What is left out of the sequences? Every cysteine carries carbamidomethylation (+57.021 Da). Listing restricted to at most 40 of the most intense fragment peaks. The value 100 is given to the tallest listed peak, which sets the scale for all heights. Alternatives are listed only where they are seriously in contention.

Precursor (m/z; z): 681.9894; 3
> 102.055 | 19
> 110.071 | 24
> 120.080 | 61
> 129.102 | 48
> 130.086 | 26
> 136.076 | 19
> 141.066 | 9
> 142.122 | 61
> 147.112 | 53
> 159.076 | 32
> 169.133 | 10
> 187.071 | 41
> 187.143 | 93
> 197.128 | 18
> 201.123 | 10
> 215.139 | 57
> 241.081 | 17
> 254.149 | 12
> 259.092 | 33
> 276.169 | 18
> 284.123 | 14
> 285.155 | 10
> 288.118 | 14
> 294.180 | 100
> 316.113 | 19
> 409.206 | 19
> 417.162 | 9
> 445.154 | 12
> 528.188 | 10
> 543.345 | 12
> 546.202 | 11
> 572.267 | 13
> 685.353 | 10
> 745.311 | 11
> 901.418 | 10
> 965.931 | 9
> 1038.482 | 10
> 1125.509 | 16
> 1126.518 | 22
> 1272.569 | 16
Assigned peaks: y1 147.11; y2 294.18; y3 409.21; y4 572.27; y5 685.35; y7 901.42; y8 1038.48; y9 1125.51; y10 1272.57; y16++ 965.93; b2 215.14; y1-H2O 129.10; y1-NH3 130.09; y2-H2O 276.17; b2-H2O 197.13; b3-H2O 254.15; a2 187.14; internal TG-H2O 141.07; internal TG 159.08; internal GE 187.07; internal EE-H2O 241.08; internal EE 259.09; internal TGE 288.12; internal GEE 316.11; internal GEEE 445.15; imm(E) 102.06; imm(H) 110.07; imm(F) 120.08; imm(Y) 136.08; y9 13C 1126.52
Proposed peptide: ITGEEEIFSHTDLYDFK 99%
Molecular formula: C93H134N20O32
Explained intensity: 84%
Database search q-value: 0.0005
Precursor neutral mass: 2042.946 Da
Order taken from the database: G3-I7, T11-D12

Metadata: Proteolysis was carried out with trypsin. The fragmentation method was HCD, and the measurements were made on Q Exactive.